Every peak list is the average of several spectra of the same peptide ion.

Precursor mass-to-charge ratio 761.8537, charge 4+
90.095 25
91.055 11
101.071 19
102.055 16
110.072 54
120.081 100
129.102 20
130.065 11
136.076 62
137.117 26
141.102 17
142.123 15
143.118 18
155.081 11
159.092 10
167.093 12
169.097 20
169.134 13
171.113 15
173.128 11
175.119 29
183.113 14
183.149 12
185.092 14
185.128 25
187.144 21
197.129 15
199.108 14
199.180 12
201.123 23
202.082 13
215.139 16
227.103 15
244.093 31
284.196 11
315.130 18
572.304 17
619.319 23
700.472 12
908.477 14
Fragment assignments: y1+ +R(+10) (185.128); y5+ (619.319); b2+ +DQ (244.093); b3+ +A (315.130); immonium Q (101.071); immonium E (102.055); immonium H (110.072); immonium F (120.081)
Sequences that fit: {"DQAVPPTINLDNPDEGC(cam)DLDFVPHEAR(+10)": 0.60, "something unlisted": 0.40}

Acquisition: The analysed material came from Escherichia coli. The data were collected using HCD fragmentation.